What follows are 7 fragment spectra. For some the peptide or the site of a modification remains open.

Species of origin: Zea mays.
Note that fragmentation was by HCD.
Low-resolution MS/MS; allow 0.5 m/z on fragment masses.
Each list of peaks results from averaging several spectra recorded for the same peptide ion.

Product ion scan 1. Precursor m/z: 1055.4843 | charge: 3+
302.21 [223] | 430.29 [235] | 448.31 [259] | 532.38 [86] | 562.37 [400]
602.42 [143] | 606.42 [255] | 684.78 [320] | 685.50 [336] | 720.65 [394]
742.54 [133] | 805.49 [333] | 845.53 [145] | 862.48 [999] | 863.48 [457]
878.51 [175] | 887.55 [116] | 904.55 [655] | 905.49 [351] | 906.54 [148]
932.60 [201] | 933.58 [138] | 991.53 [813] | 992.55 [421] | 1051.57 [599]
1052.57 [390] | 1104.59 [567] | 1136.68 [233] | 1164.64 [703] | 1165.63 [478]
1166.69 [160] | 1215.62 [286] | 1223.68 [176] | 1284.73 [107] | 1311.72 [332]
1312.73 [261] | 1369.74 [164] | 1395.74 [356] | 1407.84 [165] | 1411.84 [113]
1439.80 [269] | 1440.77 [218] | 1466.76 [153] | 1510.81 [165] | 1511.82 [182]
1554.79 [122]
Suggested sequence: RDWFPSDFIFGAATSAYQIEGGWNEDGK 0.99
Fragment annotation: 302.21 y3-NH3, 430.29 a3 or y4-H2O, 448.31 y4, 562.37 y5, 720.65 b12++, 805.49 y7, 845.53 y8-NH3, 862.48 y8, 887.55 b7-NH3, 904.55 b7, 905.49 b7 isotope, 991.53 y9, 992.55 y9 isotope, 1051.57 b8, 1052.57 b8 isotope, 1104.59 y10, 1136.68 a9, 1164.64 b9, 1165.63 b9 isotope, 1215.62 y11-NH3, 1311.72 b10, 1312.73 b10 isotope, 1395.74 y12, 1411.84 a12, 1439.80 b12, 1440.77 b12 isotope, 1466.76 y13, 1510.81 b13, 1511.82 b13 isotope

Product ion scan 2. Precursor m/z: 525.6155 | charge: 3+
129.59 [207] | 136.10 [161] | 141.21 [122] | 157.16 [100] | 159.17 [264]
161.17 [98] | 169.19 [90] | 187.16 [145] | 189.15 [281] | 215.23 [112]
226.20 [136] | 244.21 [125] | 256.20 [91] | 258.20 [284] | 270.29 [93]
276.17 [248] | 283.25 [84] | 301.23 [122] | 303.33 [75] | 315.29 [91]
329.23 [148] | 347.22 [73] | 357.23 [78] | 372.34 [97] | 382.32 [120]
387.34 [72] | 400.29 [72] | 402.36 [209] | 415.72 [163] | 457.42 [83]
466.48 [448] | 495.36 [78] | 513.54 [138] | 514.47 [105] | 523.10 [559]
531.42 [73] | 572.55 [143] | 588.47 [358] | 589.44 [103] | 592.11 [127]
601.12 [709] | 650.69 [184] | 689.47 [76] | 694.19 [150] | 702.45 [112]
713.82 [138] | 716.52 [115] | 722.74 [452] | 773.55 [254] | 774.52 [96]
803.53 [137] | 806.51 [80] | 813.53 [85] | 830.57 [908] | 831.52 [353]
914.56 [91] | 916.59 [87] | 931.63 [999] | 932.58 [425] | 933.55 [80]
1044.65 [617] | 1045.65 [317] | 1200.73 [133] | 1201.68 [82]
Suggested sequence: MGSVGVLTGGQGEVRK 0.99
Fragment annotation: 161.17 a2, 189.15 b2, 258.20 b3-H2O, 276.17 b3, 303.33 y2, 347.22 a4, 357.23 b4-H2O, 382.32 y11+++, 387.34 y7++, 402.36 y3, 415.72 y8++, 466.48 y9++, 523.10 y10++ or b12++, 572.55 y11++, 588.47 y5, 589.44 y5 isotope, 592.11 y12-H2O++, 601.12 y12++, 650.69 y13++, 694.19 y14++, 716.52 y6, 722.74 y15++, 773.55 y7, 774.52 y7 isotope, 813.53 y8-NH3, 830.57 y8, 831.52 y8 isotope, 914.56 y9-NH3, 931.63 y9, 932.58 y9 isotope, 1044.65 y10 or b12, 1200.73 y12, 1201.68 y12 isotope

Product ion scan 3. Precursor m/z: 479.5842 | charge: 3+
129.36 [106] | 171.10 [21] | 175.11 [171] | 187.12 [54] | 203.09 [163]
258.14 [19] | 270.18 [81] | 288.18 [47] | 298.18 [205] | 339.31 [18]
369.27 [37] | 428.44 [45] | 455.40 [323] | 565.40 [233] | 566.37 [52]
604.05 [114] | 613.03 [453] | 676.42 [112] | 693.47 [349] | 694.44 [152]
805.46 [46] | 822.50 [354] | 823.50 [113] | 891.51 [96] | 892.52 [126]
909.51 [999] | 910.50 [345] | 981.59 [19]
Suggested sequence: LVDSLSEQDFRK 0.90
Fragment annotation: 129.36 y1-H2O, 455.40 y7++, 565.40 y4, 566.37 y4 isotope, 604.05 y10-H2O++, 613.03 y10++, 676.42 y5-NH3, 693.47 y5, 694.44 y5 isotope, 805.46 y6-NH3, 822.50 y6, 823.50 y6 isotope, 891.51 y7-H2O, 892.52 y7-NH3, 909.51 y7, 910.50 y7 isotope

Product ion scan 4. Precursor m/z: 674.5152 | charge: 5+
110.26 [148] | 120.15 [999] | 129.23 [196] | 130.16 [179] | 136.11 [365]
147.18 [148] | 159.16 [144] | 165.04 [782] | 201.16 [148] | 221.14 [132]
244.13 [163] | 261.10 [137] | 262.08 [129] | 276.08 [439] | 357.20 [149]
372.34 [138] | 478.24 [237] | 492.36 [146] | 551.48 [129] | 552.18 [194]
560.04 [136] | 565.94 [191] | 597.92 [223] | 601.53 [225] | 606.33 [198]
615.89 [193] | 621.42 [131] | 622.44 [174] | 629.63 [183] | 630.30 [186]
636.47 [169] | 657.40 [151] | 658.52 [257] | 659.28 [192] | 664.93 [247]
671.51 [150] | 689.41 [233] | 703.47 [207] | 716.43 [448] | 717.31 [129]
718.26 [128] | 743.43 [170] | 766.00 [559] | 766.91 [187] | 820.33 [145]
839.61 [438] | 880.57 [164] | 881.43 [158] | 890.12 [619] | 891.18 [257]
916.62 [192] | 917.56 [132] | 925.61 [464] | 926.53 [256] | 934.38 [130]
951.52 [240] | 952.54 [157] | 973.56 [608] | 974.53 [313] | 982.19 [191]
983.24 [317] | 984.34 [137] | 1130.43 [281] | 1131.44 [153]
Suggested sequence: M[+15.9949]Q[+0.9840]PGYDHSYYFIATFVDDHIAHHAQFLK 0.98
Fragment annotation: 110.26 imm H, 120.15 imm F, 136.11 imm Y, 147.18 y1, 357.20 b3-NH3, 372.34 y6++, 601.53 y10++, 606.33 y5, 630.30 b10++, 716.43 y12++, 743.43 y6, 766.00 y13++, 839.61 y14++, 880.57 y7, 890.12 y15++, 925.61 y16++, 951.52 y8, 952.54 y8 isotope, 982.19 y17++

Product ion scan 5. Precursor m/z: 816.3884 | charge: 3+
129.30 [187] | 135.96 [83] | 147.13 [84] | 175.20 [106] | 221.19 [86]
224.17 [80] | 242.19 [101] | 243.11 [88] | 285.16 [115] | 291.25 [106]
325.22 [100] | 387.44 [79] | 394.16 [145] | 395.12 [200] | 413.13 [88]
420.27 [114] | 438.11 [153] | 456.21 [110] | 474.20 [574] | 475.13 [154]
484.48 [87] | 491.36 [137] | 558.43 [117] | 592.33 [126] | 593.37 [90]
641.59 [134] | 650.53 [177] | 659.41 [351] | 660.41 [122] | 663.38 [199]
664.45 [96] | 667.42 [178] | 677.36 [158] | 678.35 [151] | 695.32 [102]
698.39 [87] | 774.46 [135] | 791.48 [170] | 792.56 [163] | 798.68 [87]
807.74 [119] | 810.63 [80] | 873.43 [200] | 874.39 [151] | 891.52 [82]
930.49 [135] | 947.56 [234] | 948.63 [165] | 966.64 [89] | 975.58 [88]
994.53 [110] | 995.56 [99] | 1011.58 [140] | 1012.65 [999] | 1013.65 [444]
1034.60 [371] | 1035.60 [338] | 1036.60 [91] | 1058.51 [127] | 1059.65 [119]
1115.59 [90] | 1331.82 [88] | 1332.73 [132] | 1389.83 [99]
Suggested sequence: M[+15.9949]HGTFSPVGQGPSLSGVQ[+0.9840]ATAEGSK 0.99
Fragment annotation: 147.13 y1, 285.16 b2, 291.25 y3, 420.27 y4, 491.36 y5, 558.43 b11++, 592.33 y6, 641.59 b13-H2O++, 650.53 b13++, 659.41 b6-H2O, 660.41 b6-H2O isotope, 663.38 y7, 664.45 y7 isotope, 677.36 b6, 695.32 y15++, 774.46 b7 or y8-H2O, 810.63 prec-H2O+++, 873.43 b8, 891.52 y9, 930.49 b9, 1035.60 y11, 1036.60 y11 isotope, 1058.51 b10, 1115.59 b11, 1332.73 y14, 1389.83 y15

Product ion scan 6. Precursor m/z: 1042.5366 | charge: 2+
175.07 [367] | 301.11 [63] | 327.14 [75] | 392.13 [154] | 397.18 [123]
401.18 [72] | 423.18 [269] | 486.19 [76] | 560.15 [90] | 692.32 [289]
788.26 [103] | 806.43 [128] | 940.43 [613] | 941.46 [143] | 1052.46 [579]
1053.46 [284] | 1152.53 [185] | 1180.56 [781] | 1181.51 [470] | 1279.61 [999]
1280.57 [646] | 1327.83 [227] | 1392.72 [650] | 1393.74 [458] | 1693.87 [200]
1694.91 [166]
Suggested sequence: NYISDVIVQLSSNEVTFR 0.90
Fragment annotation: 175.07 y1, 423.18 y3, 692.32 b6, 788.26 b7-NH3, 1052.46 y9, 1053.46 y9 isotope, 1180.56 y10, 1181.51 y10 isotope, 1279.61 y11, 1280.57 y11 isotope, 1392.72 y12, 1393.74 y12 isotope, 1693.87 y15, 1694.91 y15 isotope

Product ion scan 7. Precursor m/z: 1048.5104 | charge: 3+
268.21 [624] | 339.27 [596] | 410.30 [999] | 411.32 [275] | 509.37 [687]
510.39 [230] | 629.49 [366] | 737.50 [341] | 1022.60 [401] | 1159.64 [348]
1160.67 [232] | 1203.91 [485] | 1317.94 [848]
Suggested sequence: PLGAAVLDGIDFDIEN[+0.9840]GQSAHYDDLANALK 0.70 / PLGAAVLDGIDFDIENGQ[+0.9840]SAHYDDLANALK 0.10 / PLGAAVLDGIDFDIENGQSAHYDDLAN[+0.9840]ALK 0.10
Fragment annotation (best match): 268.21 b3, 339.27 b4, 410.30 b5, 411.32 b5 isotope, 509.37 b6, 510.39 b6 isotope, 629.49 y6, 737.50 b8, 1022.60 y9 or b11, 1159.64 y10, 1160.67 y10 isotope, 1203.91 y22++, 1317.94 y24++ or y12